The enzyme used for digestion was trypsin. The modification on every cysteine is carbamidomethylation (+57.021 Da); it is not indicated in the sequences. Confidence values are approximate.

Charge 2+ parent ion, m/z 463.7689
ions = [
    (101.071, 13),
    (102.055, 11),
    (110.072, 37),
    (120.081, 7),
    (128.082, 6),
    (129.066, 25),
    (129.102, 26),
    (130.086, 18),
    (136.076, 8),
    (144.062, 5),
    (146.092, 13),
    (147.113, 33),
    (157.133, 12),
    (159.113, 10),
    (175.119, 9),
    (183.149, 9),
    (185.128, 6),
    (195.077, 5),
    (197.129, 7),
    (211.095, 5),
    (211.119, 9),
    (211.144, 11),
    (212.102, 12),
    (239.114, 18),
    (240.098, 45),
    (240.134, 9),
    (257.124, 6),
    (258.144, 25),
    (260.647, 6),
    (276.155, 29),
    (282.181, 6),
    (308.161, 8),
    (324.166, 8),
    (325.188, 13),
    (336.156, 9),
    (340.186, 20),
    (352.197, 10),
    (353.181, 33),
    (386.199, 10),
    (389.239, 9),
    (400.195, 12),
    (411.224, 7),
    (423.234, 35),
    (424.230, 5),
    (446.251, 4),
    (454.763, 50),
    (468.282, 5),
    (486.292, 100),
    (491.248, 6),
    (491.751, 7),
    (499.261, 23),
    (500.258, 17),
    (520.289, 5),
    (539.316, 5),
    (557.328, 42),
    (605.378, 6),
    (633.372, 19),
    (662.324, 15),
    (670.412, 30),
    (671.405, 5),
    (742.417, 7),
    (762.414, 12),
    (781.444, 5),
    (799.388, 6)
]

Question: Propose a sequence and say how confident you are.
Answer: QQLAPLEK (prob. 99%)

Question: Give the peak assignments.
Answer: a1 (101.071), immonium E (102.055), y1-H2O (129.102), y1-NH3 (130.086), y1 (147.113), int(LA-CO) (157.133), int(PL-CO) (183.149), int(LA) (185.128), int(PL) (211.144), b2-H2O (239.114), b2-NH3 (240.098), b2 (257.124), y2-H2O (258.144), y2 (276.155), int(LAP) (282.181), int(PLE) (340.186), b3-H2O (352.197), b3-NH3 (353.181), y3 (389.239), int(APLE) (411.224), b4-H2O (423.234), p-H2O++ (454.763), y4-H2O (468.282), y4 (486.292), b5-H2O (520.289), y5-H2O (539.316), y5 (557.328), b6-H2O (633.372), y6 (670.412), b7-H2O (762.414), y7-NH3 (781.444)

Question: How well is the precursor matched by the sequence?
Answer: The calculated m/z comes out at 463.7689, for an error of 0.0 ppm.

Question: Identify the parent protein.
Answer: Calcium uniporter protein, mitochondrial (Mcu, Q3UMR5), residues 211 to 218.

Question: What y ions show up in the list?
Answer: y1, y2, y3, y4, y5 and y6.

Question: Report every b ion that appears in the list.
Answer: b2.